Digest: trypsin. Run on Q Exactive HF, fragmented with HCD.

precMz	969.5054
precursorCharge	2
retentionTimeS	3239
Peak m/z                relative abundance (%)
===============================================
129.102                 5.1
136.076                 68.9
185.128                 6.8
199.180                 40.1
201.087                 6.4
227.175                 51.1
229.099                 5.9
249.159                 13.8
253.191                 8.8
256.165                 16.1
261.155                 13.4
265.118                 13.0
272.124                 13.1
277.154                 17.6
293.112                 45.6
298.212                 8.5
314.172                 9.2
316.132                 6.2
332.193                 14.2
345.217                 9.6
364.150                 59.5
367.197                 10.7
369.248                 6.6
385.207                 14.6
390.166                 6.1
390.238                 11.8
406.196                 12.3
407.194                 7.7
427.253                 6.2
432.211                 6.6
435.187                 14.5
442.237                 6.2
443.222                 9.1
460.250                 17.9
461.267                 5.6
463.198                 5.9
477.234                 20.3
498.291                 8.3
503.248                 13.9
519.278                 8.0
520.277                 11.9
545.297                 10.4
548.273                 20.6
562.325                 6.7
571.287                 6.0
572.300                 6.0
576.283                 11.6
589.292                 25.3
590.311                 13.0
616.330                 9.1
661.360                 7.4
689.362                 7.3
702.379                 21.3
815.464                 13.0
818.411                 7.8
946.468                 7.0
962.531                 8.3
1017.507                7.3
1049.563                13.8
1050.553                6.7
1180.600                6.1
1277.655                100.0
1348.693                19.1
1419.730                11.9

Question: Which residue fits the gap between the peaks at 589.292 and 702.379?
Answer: With a residue mass of 113.084, leucine or isoleucine (L/I) matches the gap of 113.087.

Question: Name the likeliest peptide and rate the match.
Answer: LLYEAAPMSFLLEQAGGK - 0.99

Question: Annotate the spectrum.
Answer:
| m/z | ion |
|---|---|
| 1277.655 | y12+ |
| 136.076 | Y immonium |
| 364.150 | YEA internal |
| 227.175 | b2+ |
| 293.112 | YE internal |
| 199.180 | a2+ |
| 589.292 | y6+ |
| 702.379 | y7+ |
| 477.234 | LYEA internal |
| 1348.693 | y13+ |
| 460.250 | y5+ |
| 277.154 | LY internal |
| 435.187 | YEAA internal |
| 332.193 | y4+ |
| 1049.563 | y10+ |
| 249.159 | LY-CO internal |
| 261.155 | y3+ |
| 272.124 | EAA internal |
| 265.118 | YE-CO internal |
| 815.464 | y8+ |
| 406.196 | LYE internal |
| 1419.730 | y14+ |
| 390.238 | b3+ |
| 576.283 | PMSFL internal |
| 443.222 | y5-NH3+ |
| 962.531 | y9+ |
| 519.278 | b4+ |
| 661.360 | b6+ |
| 201.087 | EA internal |
| 316.132 | PMS internal |
| 1180.600 | y11+ |
| 571.287 | y6-H2O+ |
| 463.198 | PMSF internal |
| 229.099 | PM internal |
| 129.102 | y1-H2O+ |

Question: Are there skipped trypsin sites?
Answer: It has none.

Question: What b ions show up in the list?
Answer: b2, b3, b4 and b6.

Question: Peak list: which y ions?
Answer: y3, y4, y5, y6, y7, y8, y9, y10, y11, y12, y13 and y14.